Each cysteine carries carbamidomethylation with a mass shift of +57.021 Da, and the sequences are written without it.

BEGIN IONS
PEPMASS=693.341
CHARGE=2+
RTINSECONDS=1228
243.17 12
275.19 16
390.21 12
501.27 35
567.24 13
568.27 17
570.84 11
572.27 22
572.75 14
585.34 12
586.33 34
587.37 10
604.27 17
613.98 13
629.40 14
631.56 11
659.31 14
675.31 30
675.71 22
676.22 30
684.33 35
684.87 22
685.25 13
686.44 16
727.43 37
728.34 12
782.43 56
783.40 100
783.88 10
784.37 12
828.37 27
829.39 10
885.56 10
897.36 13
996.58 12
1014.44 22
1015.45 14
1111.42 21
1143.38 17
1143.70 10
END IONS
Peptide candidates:
- LEEGETPEPEKK (0.99)
Chemical formula: C59H96N14O24; Calculated monoisotopic mass: 1384.6722 Da; Backbone bonds with an ion: 6 of 11; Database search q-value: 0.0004; Precursor neutral mass: 1384.667 Da
Annotated peaks: {"y2": 275.19, "y4": 501.27, "y6": 727.43, "y7": 828.37, "y9": 1014.44, "y10": 1143.38, "y10(2+)": 572.27, "b2": 243.17, "b6": 659.31, "b10": 1111.42, "precursor-H2O(2+)": 684.33, "y6 iso1": 728.34, "y7 iso1": 829.39, "y9 iso1": 1015.45}

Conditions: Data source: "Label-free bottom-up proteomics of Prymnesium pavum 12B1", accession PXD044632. Source organism: Prymnesium parvum. Digestion: trypsin. Tandem mass spectra were obtained on Orbitrap Fusion by means of CID fragmentation. Low-resolution MS/MS; allow 0.5 m/z on fragment masses.